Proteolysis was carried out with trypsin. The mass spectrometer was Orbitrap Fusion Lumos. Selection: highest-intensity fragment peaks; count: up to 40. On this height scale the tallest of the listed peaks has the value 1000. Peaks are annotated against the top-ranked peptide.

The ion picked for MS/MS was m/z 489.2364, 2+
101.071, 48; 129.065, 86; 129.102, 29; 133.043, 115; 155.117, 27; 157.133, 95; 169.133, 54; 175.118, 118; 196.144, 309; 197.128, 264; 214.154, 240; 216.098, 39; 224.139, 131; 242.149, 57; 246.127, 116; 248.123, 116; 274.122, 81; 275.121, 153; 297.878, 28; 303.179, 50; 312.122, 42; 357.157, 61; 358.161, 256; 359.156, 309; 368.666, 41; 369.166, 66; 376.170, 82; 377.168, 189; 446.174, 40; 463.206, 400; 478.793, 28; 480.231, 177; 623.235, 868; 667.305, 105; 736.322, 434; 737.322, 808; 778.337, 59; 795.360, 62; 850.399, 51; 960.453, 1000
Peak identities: y1 +R = 175.118, y2 +Q = 303.179, y3 +C(+57.02) = 463.206, y4 +C(+57.02) = 623.235, y4++ = 312.122, y5 +L = 736.322, y5++ = 368.666, b2 +QI = 242.149, y3-NH3 = 446.174, b2-H2O = 224.139, a1 = 101.071, a2 = 214.154, precursor-H2O++ = 480.231, C(cam) immonium = 133.043
Interpretation: QILC(+57.02)C(+57.02)QR
Estimated confidence: confident, 99%
Chemical formula: C38H68N14O12S2
Calculated monoisotopic mass: 976.4583 Da
Share of listed intensity explained: 38%
Bonds covered: 5 of 6
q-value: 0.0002
Stretches of unproven order: Q1-I2